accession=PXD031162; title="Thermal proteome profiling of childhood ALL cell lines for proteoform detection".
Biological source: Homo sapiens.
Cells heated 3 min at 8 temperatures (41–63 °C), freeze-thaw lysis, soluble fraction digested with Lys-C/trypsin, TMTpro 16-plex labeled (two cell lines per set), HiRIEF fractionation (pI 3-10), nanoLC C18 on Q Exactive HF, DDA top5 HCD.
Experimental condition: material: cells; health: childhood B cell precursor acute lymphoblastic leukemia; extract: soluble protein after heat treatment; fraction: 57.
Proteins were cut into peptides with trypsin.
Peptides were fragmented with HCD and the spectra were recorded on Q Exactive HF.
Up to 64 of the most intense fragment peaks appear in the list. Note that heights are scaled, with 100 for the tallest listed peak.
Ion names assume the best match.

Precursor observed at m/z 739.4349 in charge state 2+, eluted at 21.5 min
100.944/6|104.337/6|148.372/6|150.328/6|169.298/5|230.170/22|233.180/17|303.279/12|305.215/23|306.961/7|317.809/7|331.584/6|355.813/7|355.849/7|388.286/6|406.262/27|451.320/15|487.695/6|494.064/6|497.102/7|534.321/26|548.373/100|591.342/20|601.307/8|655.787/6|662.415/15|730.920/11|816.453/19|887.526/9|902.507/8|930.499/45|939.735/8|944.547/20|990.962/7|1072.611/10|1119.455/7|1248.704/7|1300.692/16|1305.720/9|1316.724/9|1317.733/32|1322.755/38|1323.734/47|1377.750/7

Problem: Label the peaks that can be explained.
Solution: {"y2": 548.373, "b6": 930.499, "b1": 406.262, "b2": 534.321, "whole tag": 305.215, "y6": 944.547, "b3": 591.342, "b5": 816.453, "y1": 451.320, "y3": 662.415, "precursor-NH3^2+": 730.920, "y7": 1072.611, "y5": 887.526, "a6": 902.507}

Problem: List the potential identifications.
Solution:
1. (+304.21)-TQGPQNPK(+304.21), probability 0.99